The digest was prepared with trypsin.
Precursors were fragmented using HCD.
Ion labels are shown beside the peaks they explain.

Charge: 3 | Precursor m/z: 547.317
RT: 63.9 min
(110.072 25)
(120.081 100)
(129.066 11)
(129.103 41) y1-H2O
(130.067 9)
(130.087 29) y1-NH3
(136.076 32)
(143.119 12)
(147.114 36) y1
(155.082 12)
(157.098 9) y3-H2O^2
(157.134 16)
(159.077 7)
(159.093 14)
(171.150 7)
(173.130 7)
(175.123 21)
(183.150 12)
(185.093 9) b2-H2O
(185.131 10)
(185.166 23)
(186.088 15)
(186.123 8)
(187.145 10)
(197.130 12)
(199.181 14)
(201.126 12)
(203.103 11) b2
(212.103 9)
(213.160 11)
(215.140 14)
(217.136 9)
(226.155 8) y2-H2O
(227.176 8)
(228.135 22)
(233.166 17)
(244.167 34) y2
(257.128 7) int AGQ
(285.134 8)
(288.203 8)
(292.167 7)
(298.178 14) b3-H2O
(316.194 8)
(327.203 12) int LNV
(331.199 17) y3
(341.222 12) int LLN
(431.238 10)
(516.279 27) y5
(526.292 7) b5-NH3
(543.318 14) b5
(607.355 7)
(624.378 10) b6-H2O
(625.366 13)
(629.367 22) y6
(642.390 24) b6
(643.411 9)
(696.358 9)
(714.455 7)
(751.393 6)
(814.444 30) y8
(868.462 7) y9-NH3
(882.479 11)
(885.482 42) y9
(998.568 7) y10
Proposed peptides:
1. TTLLNVLAGQINASPK: high
Calculated monoisotopic mass: 1638.9305 Da | Residues whose order the peaks leave open: L3-N5, G9-Q10, N12-A13